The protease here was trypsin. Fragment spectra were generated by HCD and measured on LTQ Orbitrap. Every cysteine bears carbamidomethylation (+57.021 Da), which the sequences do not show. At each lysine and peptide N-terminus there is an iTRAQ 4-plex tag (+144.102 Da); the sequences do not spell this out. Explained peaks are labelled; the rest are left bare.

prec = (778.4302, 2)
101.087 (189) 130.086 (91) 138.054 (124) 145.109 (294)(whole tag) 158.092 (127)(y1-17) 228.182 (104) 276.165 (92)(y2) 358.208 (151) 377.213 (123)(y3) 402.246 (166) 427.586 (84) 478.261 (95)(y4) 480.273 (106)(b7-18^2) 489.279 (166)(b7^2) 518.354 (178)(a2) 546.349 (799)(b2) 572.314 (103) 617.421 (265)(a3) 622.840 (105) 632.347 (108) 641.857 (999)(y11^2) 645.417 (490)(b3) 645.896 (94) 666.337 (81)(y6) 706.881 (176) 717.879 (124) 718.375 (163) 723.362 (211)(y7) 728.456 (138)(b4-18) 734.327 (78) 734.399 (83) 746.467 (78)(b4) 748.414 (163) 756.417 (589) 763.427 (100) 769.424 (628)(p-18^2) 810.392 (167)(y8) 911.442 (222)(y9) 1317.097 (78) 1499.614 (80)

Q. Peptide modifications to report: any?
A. The answer is no.

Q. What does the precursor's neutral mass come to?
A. 1554.846 Da, found by subtracting 1.00728 from the m/z and multiplying the difference by 2.

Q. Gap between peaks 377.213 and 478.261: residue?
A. The spacing of 101.048 matches threonine (T), whose residue mass is 101.048.

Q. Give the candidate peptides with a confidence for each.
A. EKVTSGSTTTTR
Confidence: very high, 99%

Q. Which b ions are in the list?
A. b2, b3, b4 and b7.

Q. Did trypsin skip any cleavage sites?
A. Missed after K2; count 1.